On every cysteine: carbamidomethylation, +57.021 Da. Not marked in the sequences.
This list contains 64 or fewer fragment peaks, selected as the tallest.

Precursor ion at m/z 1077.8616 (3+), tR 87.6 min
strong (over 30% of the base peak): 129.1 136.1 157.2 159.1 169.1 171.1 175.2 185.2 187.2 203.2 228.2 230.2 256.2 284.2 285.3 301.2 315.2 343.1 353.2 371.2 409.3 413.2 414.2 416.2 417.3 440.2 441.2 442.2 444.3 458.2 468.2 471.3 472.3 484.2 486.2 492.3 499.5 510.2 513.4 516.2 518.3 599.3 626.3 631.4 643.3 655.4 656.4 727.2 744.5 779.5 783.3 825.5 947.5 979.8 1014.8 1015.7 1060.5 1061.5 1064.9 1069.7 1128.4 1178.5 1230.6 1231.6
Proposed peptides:
1) DANDTGSTDVQVALLTAQIN[Deamidated]HLQGHFAEHK, 30%
2) DANDTGSTDVQVALLTAQ[Deamidated]INHLQGHFAEHK, 20%
3) DANDTGSTDVQVALLTAQINHLQ[Deamidated]GHFAEHK, 15%
4) DANDTGSTDVQ[Deamidated]VALLTAQINHLQGHFAEHK, 10%
The fragments leave the site open.
Precursor neutral mass: 3230.563 Da
Identified fragments, taking the likeliest candidate:
| m/z | ion |
|---|---|
| 159.1 | a2 |
| 187.2 | b2 |
| 284.2 | y2 |
| 631.4 | y5 |
| 416.2 | b4 |
| 825.5 | y7 |
| 129.1 | y1-H2O |
| 1178.5 | y21 2+ |
| 301.2 | b3 |
| 413.2 | y3 |
| 1064.9 | y19 2+ |
| 979.8 | y17 2+ |
| 484.2 | y4 |

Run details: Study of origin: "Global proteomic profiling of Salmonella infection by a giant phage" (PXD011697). The biological material was derived from Salmonella phage SPN3US. Experimental condition: material: cells; medium: M9CA medium with glucose. The digest was prepared with trypsin. MS instrument: Orbitrap Fusion Lumos. The fragment scans are low resolution (about ±0.5 m/z).